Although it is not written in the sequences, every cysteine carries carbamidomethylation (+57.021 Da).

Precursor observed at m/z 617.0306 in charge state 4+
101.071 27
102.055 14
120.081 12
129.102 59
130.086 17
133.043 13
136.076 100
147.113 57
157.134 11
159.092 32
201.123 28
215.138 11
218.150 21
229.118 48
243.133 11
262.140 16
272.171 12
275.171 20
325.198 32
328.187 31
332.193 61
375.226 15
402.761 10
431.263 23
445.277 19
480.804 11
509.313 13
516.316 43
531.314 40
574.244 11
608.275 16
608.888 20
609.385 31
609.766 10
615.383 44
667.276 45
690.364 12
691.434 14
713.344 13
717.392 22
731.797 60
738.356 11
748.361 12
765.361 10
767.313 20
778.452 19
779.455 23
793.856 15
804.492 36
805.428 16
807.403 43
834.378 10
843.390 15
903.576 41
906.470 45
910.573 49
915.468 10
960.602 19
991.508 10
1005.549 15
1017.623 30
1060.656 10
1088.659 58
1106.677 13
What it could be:
1. TLDRDHFM[+15.9949]DADEAQSWGVIDK (confident, 99%)
Molecular formula: C105H157N29O38S
Precursor error: -1.3 ppm
Matched intensity: 31%
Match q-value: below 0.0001
Observed mass: 2464.093 Da
Residues the ladder does not order: T1-L2, D3-H6, F7-D9, Q14-S15, G17-V18
Ions assigned:
101.071 27 imm. Q
102.055 14 imm. E
120.081 12 imm. F
129.102 59 y(1)-H2O
130.086 17 y(1)-NH3
133.043 13 ?
136.076 100 ?
147.113 57 y(1)
157.134 11 ?
159.092 32 imm. W
201.123 28 ?
215.138 11 b(2)
218.150 21 ?
229.118 48 ?
243.133 11 ?
262.140 16 y(2)
272.171 12 ?
275.171 20 ?
325.198 32 ?
328.187 31 int VID
332.193 61 ?
375.226 15 y(3)
402.761 10 ?
431.263 23 ?
445.277 19 ?
480.804 11 ?
509.313 13 ?
516.316 43 ?
531.314 40 y(5)
574.244 11 b(9)++
608.275 16 ?
608.888 20 ?
609.385 31 ?
609.766 10 b(10)++
615.383 44 ?
667.276 45 b(11)++
690.364 12 ?
691.434 14 ?
713.344 13 ?
717.392 22 y(6)
731.797 60 b(12)++
738.356 11 b(6)
748.361 12 ?
765.361 10 ?
767.313 20 b(13)++
778.452 19 ?
779.455 23 ?
793.856 15 ?
804.492 36 ?
805.428 16 ?
807.403 43 ?
834.378 10 ?
843.390 15 ?
903.576 41 ?
906.470 45 ?
910.573 49 ?
915.468 10 ?
960.602 19 ?
991.508 10 ?
1005.549 15 ?
1017.623 30 ?
1060.656 10 ?
1088.659 58 ?
1106.677 13 ?
Looks chimeric with: AIHDNGPEGEKLYCVYVAIGQK (4+, m/z 616.06): y(2) 275.17, y(3) 332.19, y(4) 445.28, y(5) 516.32, b(6) 608.28, y(6) 615.38, b(8) 834.38

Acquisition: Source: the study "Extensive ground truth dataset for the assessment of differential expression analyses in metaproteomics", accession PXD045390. Proteolysis was carried out with trypsin. Recorded with HCD fragmentation (instrument: Orbitrap Exploris 480).